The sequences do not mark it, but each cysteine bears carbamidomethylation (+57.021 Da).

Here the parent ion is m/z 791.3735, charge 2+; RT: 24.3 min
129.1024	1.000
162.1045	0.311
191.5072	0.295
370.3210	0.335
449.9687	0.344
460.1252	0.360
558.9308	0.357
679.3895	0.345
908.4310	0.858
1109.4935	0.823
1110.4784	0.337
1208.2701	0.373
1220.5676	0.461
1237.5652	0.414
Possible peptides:
- TDKQSNPDYEGTVK: 60%
Neutral mass: 1580.732 Da
Matched peaks: {"129.10": "y1-H2O", "908.43": "y8", "1109.49": "y10", "1237.57": "y11"}

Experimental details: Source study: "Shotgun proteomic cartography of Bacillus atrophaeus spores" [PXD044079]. The sample was taken from Bacillus atrophaeus ATCC 9372. Digestion of the proteins employed trypsin. Tandem mass spectra were obtained on Q Exactive HF.